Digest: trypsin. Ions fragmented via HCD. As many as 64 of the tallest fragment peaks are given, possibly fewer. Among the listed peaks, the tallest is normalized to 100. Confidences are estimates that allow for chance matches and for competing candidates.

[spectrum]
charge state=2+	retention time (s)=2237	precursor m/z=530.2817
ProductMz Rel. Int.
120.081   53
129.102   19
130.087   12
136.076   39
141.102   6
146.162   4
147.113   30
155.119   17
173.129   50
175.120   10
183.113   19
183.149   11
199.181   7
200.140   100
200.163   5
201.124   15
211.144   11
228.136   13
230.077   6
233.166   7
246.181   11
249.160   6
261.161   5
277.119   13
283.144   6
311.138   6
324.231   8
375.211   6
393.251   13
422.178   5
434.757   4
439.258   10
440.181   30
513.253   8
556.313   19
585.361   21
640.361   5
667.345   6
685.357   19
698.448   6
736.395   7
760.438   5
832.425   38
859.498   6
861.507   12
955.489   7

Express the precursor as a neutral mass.
With 1.00728 as the proton mass, (m/z − 1.00728) × 2 = 1058.549 Da.

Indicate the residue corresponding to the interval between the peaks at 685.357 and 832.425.
That is a gap of 147.068, so it matches phenylalanine (F) (residue mass 147.068).

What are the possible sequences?
NLFEYFVK, confident, 99%

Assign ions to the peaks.
200.140 [a2], 120.081 [F immonium], 136.076 [Y immonium], 832.425 [y6], 147.113 [y1], 440.181 [FEY internal], 685.357 [y5], 556.313 [y4], 129.102 [y1-H2O], 393.251 [y3], 228.136 [b2], 277.119 [FE internal], 130.087 [y1-NH3], 246.181 [y2], 233.166 [LF-CO internal], 283.144 [YF-CO internal], 667.345 [y5-H2O], 311.138 [YF internal], 261.161 [LF internal]